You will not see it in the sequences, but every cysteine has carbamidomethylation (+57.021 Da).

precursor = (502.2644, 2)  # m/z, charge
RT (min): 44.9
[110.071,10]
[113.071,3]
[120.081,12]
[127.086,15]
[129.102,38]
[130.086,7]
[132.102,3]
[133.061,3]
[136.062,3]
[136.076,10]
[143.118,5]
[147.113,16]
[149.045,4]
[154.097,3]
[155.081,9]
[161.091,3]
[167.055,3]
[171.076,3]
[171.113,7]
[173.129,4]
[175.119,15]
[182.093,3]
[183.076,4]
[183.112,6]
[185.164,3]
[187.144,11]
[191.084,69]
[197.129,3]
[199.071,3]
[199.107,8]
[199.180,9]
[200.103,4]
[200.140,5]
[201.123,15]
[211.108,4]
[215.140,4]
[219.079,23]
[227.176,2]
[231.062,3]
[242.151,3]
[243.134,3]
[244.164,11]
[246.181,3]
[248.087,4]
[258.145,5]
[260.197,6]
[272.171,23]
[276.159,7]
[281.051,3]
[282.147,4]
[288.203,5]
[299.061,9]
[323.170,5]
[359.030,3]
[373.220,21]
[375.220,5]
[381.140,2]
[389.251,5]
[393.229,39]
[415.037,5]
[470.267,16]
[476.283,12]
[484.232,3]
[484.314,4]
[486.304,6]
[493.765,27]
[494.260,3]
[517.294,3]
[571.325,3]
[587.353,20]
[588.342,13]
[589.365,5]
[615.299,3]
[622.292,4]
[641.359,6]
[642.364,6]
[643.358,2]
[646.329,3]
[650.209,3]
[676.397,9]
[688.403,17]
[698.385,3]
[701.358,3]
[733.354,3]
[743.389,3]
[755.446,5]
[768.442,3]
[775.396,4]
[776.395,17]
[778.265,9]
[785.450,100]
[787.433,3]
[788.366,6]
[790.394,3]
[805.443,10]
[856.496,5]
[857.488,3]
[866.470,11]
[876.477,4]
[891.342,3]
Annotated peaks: 175.119 = y1, 373.220 = y3, 486.304 = y4, 587.353 = y5, 688.403 = y6, 785.450 = y7, 393.229 = y7 2+, 856.496 = y8, 219.079 = b2, 155.081 = b2-CH4SO, 191.084 = a2, 470.267 = p-CH4SO 2+
Putative peptide: M(ox)APTTIPTR [0.99]
Mods: oxidation on M1; Calculated monoisotopic mass: 1002.5168 Da; Precursor mass error: -2.6 ppm; Backbone bonds with an ion: 7 of 8; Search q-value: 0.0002

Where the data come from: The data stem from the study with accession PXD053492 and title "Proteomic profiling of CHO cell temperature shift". Organism of origin: Cricetulus griseus. Sample conditions: strain: CHO-K1 (monoclonal antibody producing); material: cells; medium: SFM-II; treatment: temperature shift to 31 °C. Cleaved with trypsin. Fragment spectra were generated by HCD and measured on Orbitrap Eclipse.